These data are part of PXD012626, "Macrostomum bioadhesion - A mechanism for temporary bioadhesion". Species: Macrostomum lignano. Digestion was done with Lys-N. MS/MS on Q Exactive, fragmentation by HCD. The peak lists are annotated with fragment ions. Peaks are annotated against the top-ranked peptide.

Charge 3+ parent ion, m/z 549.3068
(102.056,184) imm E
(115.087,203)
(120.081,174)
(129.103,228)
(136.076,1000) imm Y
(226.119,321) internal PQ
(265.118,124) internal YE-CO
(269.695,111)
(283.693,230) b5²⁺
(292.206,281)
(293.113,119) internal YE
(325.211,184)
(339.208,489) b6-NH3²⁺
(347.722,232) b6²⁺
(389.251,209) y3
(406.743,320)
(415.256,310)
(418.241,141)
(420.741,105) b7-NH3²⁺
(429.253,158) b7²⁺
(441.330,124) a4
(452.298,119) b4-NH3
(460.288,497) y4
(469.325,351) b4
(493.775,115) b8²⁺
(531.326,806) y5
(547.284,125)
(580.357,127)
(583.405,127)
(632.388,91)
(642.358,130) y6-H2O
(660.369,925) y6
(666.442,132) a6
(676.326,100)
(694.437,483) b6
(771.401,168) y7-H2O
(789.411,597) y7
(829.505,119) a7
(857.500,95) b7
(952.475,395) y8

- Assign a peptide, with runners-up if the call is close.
  * KRLAPQYEEAATRL - high

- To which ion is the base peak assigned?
  Peak m/z 136.076 -> imm Y: the immonium ion of tyrosine.